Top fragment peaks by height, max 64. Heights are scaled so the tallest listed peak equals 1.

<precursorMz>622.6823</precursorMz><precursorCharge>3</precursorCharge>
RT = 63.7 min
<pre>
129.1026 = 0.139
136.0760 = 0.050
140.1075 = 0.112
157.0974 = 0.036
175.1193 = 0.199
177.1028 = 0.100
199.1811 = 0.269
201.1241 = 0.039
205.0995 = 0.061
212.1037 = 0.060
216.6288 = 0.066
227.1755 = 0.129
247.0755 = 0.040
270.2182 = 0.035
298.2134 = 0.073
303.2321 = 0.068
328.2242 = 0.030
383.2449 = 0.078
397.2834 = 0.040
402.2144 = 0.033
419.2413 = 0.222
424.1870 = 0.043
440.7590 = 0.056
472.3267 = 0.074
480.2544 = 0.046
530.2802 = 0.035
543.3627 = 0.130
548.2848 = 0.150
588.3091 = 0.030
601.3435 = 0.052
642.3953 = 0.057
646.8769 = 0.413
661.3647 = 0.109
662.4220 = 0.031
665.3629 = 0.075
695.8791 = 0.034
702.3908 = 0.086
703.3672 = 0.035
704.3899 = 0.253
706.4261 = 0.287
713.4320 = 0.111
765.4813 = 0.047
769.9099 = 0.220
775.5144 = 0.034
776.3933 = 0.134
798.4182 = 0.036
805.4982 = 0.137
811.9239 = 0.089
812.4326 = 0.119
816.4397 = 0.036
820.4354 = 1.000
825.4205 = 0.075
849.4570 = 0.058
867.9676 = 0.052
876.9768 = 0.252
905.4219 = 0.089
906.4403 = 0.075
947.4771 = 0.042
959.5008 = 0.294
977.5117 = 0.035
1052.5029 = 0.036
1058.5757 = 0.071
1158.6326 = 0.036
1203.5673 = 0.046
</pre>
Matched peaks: y1 +R (175.1193); y5 (765.4813); y5++ (383.2449); y6++ +D (440.7590); y10++ (646.8769); y11++ +D (704.3899); y12++ +M (769.9099); y13++ +T (820.4354); y14++ +L (876.9768); b2 +IL (227.1755); b3 +T (328.2242); y11-NH3++ (695.8791); y13-NH3++ (811.9239); y14-H2O++ (867.9676); a2 (199.1811); internal MD (247.0755); internal IK[Propionyl]-CO (270.2182); internal IK[Propionyl] (298.2134); y13-NH3++ 13C (812.4326)
Best candidate: ILTMDGLIEDIK[Propionyl]HRR
How sure: 0.90
Mass error: +3.1 ppm | Bond coverage: 8 of 14 | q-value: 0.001 | Neutral mass: 1865.025 Da | Stretches of unproven order: G6-E9, I11-R14

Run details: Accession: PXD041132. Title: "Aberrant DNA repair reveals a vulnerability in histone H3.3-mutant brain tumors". Sampled organism(s): Homo sapiens. Sample details: strain: U2OS; material: cells (histone gel bands from total extract). The protein sample was treated with trypsin for digestion. Recorded with HCD fragmentation (instrument: Q Exactive HF).